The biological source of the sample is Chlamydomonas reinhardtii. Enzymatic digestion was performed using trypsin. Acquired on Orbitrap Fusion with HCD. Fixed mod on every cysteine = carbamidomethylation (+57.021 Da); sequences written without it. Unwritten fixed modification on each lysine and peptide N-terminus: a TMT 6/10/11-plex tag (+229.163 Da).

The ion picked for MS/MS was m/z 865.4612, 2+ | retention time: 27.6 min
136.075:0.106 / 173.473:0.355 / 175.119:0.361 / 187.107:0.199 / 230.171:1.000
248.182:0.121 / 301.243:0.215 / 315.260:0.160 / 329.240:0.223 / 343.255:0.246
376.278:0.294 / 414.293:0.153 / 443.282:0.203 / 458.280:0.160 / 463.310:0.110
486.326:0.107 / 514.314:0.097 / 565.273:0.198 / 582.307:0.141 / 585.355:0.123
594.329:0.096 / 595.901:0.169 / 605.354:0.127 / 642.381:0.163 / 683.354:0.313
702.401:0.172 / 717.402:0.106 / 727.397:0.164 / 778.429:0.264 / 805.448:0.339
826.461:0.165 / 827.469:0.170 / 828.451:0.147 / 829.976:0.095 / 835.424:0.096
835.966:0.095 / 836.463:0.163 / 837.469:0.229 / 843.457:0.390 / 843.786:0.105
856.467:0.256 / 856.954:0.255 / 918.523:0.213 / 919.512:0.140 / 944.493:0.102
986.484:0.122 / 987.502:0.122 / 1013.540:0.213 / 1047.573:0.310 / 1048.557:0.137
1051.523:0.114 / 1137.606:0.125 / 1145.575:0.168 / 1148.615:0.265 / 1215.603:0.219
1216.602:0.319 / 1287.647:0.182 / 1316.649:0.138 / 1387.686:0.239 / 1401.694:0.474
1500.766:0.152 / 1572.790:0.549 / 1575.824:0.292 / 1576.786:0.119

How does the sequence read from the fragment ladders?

Neutral precursor mass: 1728.908 Da, from m/z 865.4612 at charge 2+.

y ladder (C-terminus first), start = water + proton (19.018):
y1 175.119: +156.101 = R
y? 582.307: +407.188 = an unread stretch
y? 683.354: +101.047 = T
y? 1145.575: +462.221 = an unread stretch
y? 1216.602: +71.027 = A
y? 1287.647: +71.045 = A
y? 1401.694: +114.047 = N
Beyond the last y ion, up to the whole peptide (MH+): 328.22 = V with the terminal +229.16

Series: b; read from: N-terminus; start: a proton (1.007):
b1 329.240: +328.233 = V with the terminal +229.16
b2 443.282: +114.042 = N
b3 514.314: +71.032 = A
b4 585.355: +71.041 = A
b5 642.381: +57.026 = G
b6 805.448: +163.067 = Y
b7 918.523: +113.075 = L/I
b8 1047.573: +129.050 = E
b9 1148.615: +101.042 = T

Putting the steps together: VNAAGYLET[gap 407.188]R. This is not a full sequence. L = Leu or Ile.

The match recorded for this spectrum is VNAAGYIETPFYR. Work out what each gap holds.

PFY accounts for the 407.188 gap (calc. 407.185).
Calculated mass 1728.904 Da; observed 1728.908 Da.

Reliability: 99%
Ions assigned: 230.17 (cleaved tag); 1401.69 (y12); 175.12 (y1); 805.45 (b6); 1216.60 (y10); 683.35 (y5); 1047.57 (b8); 1148.62 (b9); 856.47 (p-H2O++); 856.95 (p-NH3++); 329.24 (b1); 301.24 (a1); 918.52 (b7); 443.28 (b2); 565.27 (y4-NH3); 1287.65 (y11); 1145.58 (y9); 642.38 (b5); 582.31 (y4); 585.36 (b4); 486.33 (a3); 136.08 (immonium Y); 514.31 (b3)